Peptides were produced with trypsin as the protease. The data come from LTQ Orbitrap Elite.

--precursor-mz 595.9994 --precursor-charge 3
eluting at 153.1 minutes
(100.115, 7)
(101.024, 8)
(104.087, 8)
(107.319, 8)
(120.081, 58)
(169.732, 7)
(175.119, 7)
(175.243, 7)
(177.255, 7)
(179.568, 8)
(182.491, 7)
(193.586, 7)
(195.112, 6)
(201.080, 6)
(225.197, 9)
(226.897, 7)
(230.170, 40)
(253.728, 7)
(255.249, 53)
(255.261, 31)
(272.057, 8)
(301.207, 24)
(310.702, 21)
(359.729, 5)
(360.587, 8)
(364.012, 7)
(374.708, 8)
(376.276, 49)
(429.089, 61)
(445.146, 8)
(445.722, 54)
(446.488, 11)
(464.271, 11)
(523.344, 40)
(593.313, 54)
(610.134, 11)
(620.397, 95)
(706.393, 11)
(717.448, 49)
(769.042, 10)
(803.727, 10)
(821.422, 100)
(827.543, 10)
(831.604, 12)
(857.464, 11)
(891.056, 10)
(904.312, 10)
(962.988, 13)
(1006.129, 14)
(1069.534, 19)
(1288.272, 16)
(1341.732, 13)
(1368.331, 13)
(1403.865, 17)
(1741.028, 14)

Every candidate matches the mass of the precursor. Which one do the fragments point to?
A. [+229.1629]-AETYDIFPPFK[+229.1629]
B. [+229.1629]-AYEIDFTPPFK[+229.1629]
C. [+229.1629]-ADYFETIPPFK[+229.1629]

B. Matched b and y ions by option: 7 for A, 11 for B and 7 for C.

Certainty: confident
Labelled peaks:
120.081,immonium F
195.112,internal-PP
230.170,intact tag
301.207,b1
310.702,y3++
376.276,y1
464.271,b2
523.344,y2
593.313,b3
620.397,y3
706.393,b4
717.448,y4
821.422,b5
1069.534,b7